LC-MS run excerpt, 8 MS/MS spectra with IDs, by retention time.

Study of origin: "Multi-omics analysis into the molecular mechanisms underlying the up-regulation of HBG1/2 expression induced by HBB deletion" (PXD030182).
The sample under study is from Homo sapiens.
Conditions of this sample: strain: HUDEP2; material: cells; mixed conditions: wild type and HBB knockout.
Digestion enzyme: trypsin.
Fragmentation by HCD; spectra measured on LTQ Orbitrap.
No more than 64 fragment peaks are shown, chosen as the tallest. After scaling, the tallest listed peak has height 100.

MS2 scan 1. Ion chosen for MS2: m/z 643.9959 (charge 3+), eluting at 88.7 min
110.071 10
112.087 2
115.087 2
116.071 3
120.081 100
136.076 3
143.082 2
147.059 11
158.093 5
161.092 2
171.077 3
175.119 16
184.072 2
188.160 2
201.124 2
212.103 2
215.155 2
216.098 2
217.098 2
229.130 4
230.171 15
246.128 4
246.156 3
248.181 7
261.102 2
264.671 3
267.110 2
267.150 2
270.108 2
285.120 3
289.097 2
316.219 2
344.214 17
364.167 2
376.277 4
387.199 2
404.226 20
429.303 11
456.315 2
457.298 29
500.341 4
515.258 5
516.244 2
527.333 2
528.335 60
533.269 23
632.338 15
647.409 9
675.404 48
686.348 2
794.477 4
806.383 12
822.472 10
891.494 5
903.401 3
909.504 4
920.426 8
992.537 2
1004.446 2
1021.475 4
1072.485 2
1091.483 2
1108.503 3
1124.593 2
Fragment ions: y(1) +R = 175.12 | y(2) +A = 246.16 | y(4) +GT = 404.23 | y(5) +E = 533.27 | y(6) +V = 632.34 | y(7) +C[+71.0371] = 806.38 | y(8) +N = 920.43 | y(9) +T = 1021.48 | y(10) +S = 1108.50 | b(1) +[+229.1629]-N = 344.21 | b(2) +I = 457.30 | b(3) +A = 528.34 | b(4) +F = 675.40 | b(5) +F = 822.47 | b(6) +S = 909.50 | b(8) +TN = 1124.59 | y(1)-NH3 = 158.09 | y(2)-NH3 = 229.13 | y(4)-NH3 = 387.20 | y(5)-H2O = 515.26 | y(5)-NH3 = 516.24 | y(8)-NH3 = 903.40 | y(9)-NH3 = 1004.45 | y(10)-NH3 = 1091.48 | b(6)-H2O = 891.49 | b(7)-H2O = 992.54 | a(1) = 316.22 | a(2) = 429.30 | a(3) = 500.34 | a(4) = 647.41 | a(5) = 794.48 | int. TN = 216.10 | int. NC[+71.0371]-CO = 261.10 | int. NC[+71.0371] = 289.10 | immonium R-NH3 = 112.09 | immonium F = 120.08 | intact tag = 230.17
Likeliest peptide: [+229.1629]-NIAFFSTNC[+71.0371]VEGTAR [highly likely]
Protein's organism: Homo sapiens

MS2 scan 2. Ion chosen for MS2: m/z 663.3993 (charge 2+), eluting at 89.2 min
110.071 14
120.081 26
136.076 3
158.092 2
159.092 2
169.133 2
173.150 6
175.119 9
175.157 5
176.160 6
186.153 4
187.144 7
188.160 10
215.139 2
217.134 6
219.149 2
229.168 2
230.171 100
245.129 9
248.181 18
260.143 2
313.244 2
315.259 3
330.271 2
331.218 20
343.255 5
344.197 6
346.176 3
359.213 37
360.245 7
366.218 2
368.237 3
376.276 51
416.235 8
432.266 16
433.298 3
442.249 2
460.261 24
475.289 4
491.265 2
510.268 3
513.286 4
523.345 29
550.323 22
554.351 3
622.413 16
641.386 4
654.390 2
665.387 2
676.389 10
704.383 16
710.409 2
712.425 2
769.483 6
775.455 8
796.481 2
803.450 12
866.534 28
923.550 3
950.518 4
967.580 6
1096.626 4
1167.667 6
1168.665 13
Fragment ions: y(1) +K[+229.1629] = 376.28 | y(2) +F = 523.35 | y(3) +V = 622.41 | y(4) +F = 769.48 | y(5) +P = 866.53 | y(6) +T = 967.58 | b(1) +[+229.1629]-E = 359.21 | b(2) +T = 460.26 | b(4) +PF = 704.38 | b(5) +V = 803.45 | b(6) +F = 950.52 | y(6)-H2O²⁺ = 475.29 | b(2)-H2O = 442.25 | a(1) = 331.22 | a(2) = 432.27 | a(4) = 676.39 | a(5) = 775.46 | precursor-H2O²⁺ = 654.39 | int. PF-CO = 217.13 | int. PF = 245.13 | int. PFV = 344.20 | int. TPF = 346.18 | int. PFVF = 491.27 | immonium F = 120.08 | intact tag = 230.17
Likeliest peptide: [+229.1629]-ETPFVFK[+229.1629] [almost certain]
Matched intensity: 69%
Cleavages seen: 6 of 6
Protein's organism: Homo sapiens

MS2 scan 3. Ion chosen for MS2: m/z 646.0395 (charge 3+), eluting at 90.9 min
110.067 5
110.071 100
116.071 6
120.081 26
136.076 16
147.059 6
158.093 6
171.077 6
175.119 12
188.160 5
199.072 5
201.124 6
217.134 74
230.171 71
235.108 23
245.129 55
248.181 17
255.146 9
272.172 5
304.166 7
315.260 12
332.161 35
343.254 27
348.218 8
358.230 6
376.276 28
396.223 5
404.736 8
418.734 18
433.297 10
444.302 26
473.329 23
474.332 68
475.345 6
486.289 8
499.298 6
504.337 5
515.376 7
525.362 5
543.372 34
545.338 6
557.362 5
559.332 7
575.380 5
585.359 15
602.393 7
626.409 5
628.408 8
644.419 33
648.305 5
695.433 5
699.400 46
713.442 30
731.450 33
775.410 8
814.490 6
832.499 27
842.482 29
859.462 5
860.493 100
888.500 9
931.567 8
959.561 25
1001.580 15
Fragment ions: y(1) +R = 175.12 | y(2) +P = 272.17 | y(4) +LN = 499.30 | y(6) +FE = 775.41 | y(7) +I = 888.50 | y(8) +L = 1001.58 | b(1) +[+229.1629]-Q = 358.23 | b(3) +AG = 486.29 | b(4) +V = 585.36 | b(5) +N = 699.40 | b(6)²⁺ +H = 418.73 | y(1)-NH3 = 158.09 | y(2)-NH3 = 255.15 | a(4) = 557.36 | immonium H = 110.07 | immonium F = 120.08 | intact tag = 230.17
Likeliest peptide: [+229.1629]-QAGVNHVLIFELNPR [almost certain]
Matched intensity: 29%
Cleavages seen: 11 of 14
Protein's organism: Homo sapiens

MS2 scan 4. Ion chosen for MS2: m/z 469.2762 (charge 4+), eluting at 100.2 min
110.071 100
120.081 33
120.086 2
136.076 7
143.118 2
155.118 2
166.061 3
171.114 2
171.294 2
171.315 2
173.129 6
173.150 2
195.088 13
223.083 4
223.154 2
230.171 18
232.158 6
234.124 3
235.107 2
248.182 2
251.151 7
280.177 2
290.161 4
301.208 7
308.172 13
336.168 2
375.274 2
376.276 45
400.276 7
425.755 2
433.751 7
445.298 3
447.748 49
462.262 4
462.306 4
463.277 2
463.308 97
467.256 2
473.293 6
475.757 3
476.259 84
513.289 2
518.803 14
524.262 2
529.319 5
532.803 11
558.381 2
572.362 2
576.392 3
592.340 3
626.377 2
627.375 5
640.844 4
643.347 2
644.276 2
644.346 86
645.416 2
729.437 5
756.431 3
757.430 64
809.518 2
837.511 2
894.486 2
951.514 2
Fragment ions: y(1) +K[+229.1629] = 376.28 | y(2) +S = 463.31 | y(2)²⁺ = 232.16 | y(3) +L = 576.39 | b(1) +[+229.1629]-A = 301.21 | b(2) +V = 400.28 | b(3) +E = 529.32 | b(4) +D = 644.35 | b(5) +I = 757.43 | b(6) +H = 894.49 | b(6)²⁺ = 447.75 | b(7) +G = 951.51 | b(7)²⁺ = 476.26 | b(8)²⁺ +L = 532.80 | y(2)-H2O = 445.30 | y(2)-H2O²⁺ = 223.15 | y(3)-H2O = 558.38 | y(4)-H2O = 645.42 | b(7)-H2O²⁺ = 467.26 | b(10)-H2O²⁺ = 640.84 | a(5) = 729.44 | int. GL-CO = 143.12 | int. GL = 171.11 | int. HG = 195.09 | int. FS = 235.11 | int. IH = 251.15 | int. IHG = 308.17 | immonium H = 110.07 | immonium F = 120.08 | intact tag = 230.17
Likeliest peptide: [+229.1629]-AVEDIHGLFSLSK[+229.1629] [almost certain]
Matched intensity: 86%
Cleavages seen: 11 of 12
Protein's organism: Homo sapiens

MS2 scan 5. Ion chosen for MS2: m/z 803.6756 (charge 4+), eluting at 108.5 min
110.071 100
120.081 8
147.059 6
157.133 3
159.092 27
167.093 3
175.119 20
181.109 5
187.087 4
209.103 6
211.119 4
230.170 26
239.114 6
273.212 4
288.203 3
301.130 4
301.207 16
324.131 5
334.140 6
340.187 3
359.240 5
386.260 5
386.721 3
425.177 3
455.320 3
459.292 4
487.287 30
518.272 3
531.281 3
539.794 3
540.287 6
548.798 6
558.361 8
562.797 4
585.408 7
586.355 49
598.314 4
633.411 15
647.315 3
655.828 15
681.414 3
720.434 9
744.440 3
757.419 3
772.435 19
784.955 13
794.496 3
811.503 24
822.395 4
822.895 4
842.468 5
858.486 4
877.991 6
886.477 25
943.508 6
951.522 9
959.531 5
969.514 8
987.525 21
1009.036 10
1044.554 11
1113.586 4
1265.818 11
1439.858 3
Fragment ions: y(1) +R = 175.12 | y(2) +I = 288.20 | y(3) +A = 359.24 | y(5) +LL = 585.41 | y(7) +PE = 811.50 | y(9) +PK[+229.1629] = 1265.82 | y(9)²⁺ = 633.41 | y(10) +C[+71.0371] = 1439.86 | y(10)²⁺ = 720.43 | y(11)²⁺ +E = 784.96 | y(12)²⁺ +D = 842.47 | y(13)²⁺ +A = 877.99 | y(14)²⁺ +F = 951.52 | y(15)²⁺ +D = 1009.04 | y(16)²⁺ +A = 1044.55 | b(1) +[+229.1629]-A = 301.21 | b(2) +W = 487.29 | b(3) +V = 586.36 | b(4) +W = 772.44 | b(5) +N = 886.48 | b(6) +T = 987.53 | b(7)²⁺ +H = 562.80 | b(8)²⁺ +A = 598.31 | b(9)²⁺ +D = 655.83 | b(12)²⁺ +FAD = 822.40 | b(6)-H2O = 969.51 | b(9)-NH3²⁺ = 647.32 | a(1) = 273.21 | a(2) = 459.29 | a(3) = 558.36 | a(4) = 744.44 | a(5) = 858.49 | a(6) = 959.53 | int. HA-CO = 181.11 | int. HA = 209.10 | int. TH-CO = 211.12 | int. TH = 239.11 | int. WN = 301.13 | int. HAD = 324.13 | int. ADF = 334.14 | int. PEL = 340.19 | int. THAD = 425.18 | int. PK[+229.1629] = 455.32 | int. PK[+229.1629]PE = 681.41 | int. PK[+229.1629]PEL = 794.50 | immonium H = 110.07 | immonium F = 120.08 | immonium W = 159.09 | intact tag = 230.17 | b(12)²⁺ M+1 = 822.90
Likeliest peptide: [+229.1629]-AWVWNTHADFADEC[+71.0371]PK[+229.1629]PELLAIR [highly likely]
Protein's organism: Homo sapiens

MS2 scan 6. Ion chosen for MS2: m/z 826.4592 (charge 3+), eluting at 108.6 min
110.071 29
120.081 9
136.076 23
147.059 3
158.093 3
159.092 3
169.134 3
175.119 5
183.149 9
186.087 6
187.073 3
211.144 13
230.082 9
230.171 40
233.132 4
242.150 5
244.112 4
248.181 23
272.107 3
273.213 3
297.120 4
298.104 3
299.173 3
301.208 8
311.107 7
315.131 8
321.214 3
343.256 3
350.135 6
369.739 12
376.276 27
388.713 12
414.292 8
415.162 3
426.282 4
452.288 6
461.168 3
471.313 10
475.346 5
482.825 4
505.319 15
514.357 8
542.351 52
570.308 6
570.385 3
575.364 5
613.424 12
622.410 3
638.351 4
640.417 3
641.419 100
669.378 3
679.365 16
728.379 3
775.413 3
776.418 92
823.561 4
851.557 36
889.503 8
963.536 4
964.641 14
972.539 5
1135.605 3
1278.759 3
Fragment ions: y(1) +K[+229.1629] = 376.28 | y(2) +E = 505.32 | y(3) +C[+71.0371] = 679.37 | y(4) +P = 776.42 | y(4)²⁺ = 388.71 | y(5) +I = 889.50 | b(1) +[+229.1629]-A = 301.21 | b(2) +I = 414.29 | b(3) +G = 471.31 | b(4) +A = 542.35 | b(5) +V = 641.42 | b(7) +PL = 851.56 | b(8) +I = 964.64 | b(11) +QGE = 1278.76 | y(6)-CH4SO = 972.54 | y(7)-CH4SO = 1135.61 | a(1) = 273.21 | a(4) = 514.36 | a(5) = 613.42 | a(7) = 823.56 | int. QG-CO = 158.09 | int. PL-CO = 183.15 | int. QG = 186.09 | int. GE = 187.07 | int. PL = 211.14 | int. IQ = 242.15 | int. PC[+71.0371]-CO = 244.11 | int. PC[+71.0371] = 272.11 | int. QGE-H2O = 297.12 | int. IQG = 299.17 | int. YM[+15.9949] = 311.11 | int. QGE = 315.13 | int. GEY = 350.14 | int. PLIQ = 452.29 | int. PLIQGE = 638.35 | immonium Y = 136.08 | intact tag = 230.17
Likeliest peptide: [+229.1629]-AIGAVPLIQGEYM[+15.9949]IPC[+71.0371]EK[+229.1629] [highly likely]
Protein's organism: Homo sapiens

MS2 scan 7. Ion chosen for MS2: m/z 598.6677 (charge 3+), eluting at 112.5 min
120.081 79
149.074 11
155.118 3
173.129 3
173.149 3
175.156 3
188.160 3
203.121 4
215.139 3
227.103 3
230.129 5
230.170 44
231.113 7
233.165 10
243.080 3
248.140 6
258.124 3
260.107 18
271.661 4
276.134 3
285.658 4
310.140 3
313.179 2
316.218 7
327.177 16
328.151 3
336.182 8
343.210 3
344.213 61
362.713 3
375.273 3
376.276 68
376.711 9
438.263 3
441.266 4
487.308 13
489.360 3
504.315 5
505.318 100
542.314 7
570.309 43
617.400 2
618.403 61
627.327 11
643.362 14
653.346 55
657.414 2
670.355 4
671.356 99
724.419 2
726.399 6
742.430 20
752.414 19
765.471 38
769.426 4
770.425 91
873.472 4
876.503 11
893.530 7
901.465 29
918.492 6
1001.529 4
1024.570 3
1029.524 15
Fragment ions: y(1) +K[+229.1629] = 376.28 | y(2) +E = 505.32 | y(3) +L = 618.40 | y(4) +F = 765.47 | y(5) +Q = 893.53 | y(6) +M = 1024.57 | b(1) +[+229.1629]-N = 344.21 | b(2) +P = 441.27 | b(3) +E = 570.31 | b(4) +T = 671.36 | b(5) +V = 770.43 | b(6) +M = 901.47 | b(7) +Q = 1029.52 | y(2)-H2O = 487.31 | y(5)-NH3 = 876.50 | y(5)-H2O²⁺ = 438.26 | b(4)-H2O = 653.35 | b(5)-H2O = 752.41 | a(1) = 316.22 | a(3) = 542.31 | a(4) = 643.36 | a(5) = 742.43 | a(6) = 873.47 | a(7) = 1001.53 | int. PE = 227.10 | int. QF-CO = 248.14 | int. MQ = 260.11 | int. QF = 276.13 | int. PET-H2O = 310.14 | int. PET = 328.15 | immonium F = 120.08 | intact tag = 230.17
Likeliest peptide: [+229.1629]-NPETVMQFLEK[+229.1629] [almost certain]
Matched intensity: 85%
Cleavages seen: 10 of 10
Protein's organism: Homo sapiens

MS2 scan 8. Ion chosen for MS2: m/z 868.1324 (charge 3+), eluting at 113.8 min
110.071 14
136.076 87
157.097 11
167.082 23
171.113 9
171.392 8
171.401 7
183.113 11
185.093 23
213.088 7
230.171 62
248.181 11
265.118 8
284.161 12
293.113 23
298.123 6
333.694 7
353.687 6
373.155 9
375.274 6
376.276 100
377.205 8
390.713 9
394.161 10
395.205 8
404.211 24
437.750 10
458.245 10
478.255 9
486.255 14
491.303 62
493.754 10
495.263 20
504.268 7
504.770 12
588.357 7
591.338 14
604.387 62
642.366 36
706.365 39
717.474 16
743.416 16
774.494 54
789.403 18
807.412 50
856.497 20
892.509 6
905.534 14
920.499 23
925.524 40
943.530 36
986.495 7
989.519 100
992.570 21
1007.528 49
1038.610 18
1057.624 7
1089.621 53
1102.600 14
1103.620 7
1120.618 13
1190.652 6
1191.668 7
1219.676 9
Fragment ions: y(1) +K[+229.1629] = 376.28 | y(2) +D = 491.30 | y(3) +L = 604.39 | y(4) +L = 717.47 | y(5) +G = 774.49 | y(6) +M = 905.53 | y(7) +S = 992.57 | y(8) +P = 1089.62 | b(1) +[+229.1629]-M[+15.9949] = 377.21 | b(2) +T = 478.26 | b(3) +L = 591.34 | b(4) +D = 706.37 | b(5) +T = 807.41 | b(6) +L = 920.50 | b(7) +S = 1007.53 | b(8) +I = 1120.62 | b(4)-CH4SO = 642.37 | b(5)-CH4SO = 743.42 | b(5)-H2O = 789.40 | b(6)-CH4SO = 856.50 | b(7)-CH4SO = 943.53 | b(7)-H2O = 989.52 | b(8)-H2O = 1102.60 | b(9)-CH4SO = 1219.68 | int. PS-CO = 157.10 | int. PS-H2O = 167.08 | int. GL = 171.11 | int. PS = 185.09 | int. YE-CO = 265.12 | int. YE = 293.11 | int. PSMG = 373.16 | int. YET = 394.16 | immonium Y = 136.08 | intact tag = 230.17
Likeliest peptide: [+229.1629]-M[+15.9949]TLDTLSIYETPSMGLLDK[+229.1629] [almost certain]
Matched intensity: 77%
Cleavages seen: 16 of 18
Protein's organism: Homo sapiens